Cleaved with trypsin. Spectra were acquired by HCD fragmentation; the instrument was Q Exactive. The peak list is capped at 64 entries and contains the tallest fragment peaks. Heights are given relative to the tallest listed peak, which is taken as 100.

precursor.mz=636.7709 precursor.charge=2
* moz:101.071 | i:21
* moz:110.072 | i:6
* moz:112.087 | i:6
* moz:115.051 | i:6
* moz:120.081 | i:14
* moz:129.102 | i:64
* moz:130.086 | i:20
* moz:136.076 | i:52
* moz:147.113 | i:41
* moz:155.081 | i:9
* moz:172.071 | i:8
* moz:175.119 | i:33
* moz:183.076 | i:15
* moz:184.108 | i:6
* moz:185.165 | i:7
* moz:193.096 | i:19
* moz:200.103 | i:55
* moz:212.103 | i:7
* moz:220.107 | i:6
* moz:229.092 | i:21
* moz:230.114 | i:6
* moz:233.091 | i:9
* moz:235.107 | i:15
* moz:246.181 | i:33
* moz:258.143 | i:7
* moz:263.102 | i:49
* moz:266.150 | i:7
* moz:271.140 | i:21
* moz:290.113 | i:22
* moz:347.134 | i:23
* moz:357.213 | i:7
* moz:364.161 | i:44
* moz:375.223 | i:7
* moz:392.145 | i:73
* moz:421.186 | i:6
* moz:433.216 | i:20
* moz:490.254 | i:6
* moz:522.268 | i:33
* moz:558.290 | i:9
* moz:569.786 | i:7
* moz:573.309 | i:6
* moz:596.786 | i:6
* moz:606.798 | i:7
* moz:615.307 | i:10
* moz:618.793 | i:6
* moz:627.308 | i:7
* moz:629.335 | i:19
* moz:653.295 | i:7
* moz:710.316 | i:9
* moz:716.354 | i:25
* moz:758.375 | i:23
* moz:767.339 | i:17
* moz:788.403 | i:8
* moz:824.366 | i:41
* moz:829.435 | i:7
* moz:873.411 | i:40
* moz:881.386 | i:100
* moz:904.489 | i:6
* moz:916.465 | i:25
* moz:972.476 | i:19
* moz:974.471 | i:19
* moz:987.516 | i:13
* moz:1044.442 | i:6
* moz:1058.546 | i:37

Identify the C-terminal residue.
Arginine, i.e. R.

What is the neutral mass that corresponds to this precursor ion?
1271.527 Da, i.e. (m/z − 1.00728) × 2.

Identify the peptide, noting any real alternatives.
GGGGYGGGGGYGGGSR, firm, 99%

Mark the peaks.
immonium R-NH3 (112.087), b2 (115.051), immonium Y (136.076), b3 (172.071), y1 (175.119), b4 (229.092), y5 (433.216), y7 (653.295), y8 (710.316), y9 (767.339), y10 (824.366), y11 (881.386), y12 (1044.442)